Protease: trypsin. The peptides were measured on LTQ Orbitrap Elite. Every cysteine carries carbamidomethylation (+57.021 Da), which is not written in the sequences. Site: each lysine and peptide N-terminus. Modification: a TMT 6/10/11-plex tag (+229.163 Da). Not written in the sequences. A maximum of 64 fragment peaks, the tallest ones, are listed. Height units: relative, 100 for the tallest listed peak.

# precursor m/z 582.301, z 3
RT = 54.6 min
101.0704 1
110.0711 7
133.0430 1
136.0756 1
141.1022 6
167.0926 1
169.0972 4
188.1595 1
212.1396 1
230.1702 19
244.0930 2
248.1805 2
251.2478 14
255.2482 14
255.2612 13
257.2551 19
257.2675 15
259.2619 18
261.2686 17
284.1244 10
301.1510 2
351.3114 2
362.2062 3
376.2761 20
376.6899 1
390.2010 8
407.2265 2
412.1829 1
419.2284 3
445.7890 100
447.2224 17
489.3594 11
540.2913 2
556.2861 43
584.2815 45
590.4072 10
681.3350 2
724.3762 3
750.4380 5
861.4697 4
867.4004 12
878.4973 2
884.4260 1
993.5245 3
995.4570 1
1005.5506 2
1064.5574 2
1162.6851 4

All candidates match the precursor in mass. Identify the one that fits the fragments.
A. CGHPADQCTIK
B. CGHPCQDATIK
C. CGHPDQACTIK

A, sequence CGHPADQCTIK.

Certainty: very high, 99%
Peak labels:
| m/z | ion |
|---|---|
| 376.28 | y1 +K |
| 489.36 | y2 +I |
| 590.41 | y3 +T |
| 750.44 | y4 +C |
| 878.50 | y5 +Q |
| 993.52 | y6 +D |
| 1064.56 | y7 +A |
| 390.20 | b1 +C |
| 447.22 | b2 +G |
| 584.28 | b3 +H |
| 681.34 | b4 +P |
| 376.69 | b5++ +A |
| 867.40 | b6 +D |
| 995.46 | b7 +Q |
| 861.47 | y5-NH3 |
| 362.21 | a1 |
| 419.23 | a2 |
| 556.29 | a3 |
| 141.10 | int. PA-CO |
| 169.10 | int. PA |
| 244.09 | int. DQ |
| 284.12 | int. PAD |
| 412.18 | int. PADQ |
| 101.07 | immonium Q |
| 110.07 | immonium H |
| 133.04 | immonium C(cam) |
| 230.17 | cleaved tag |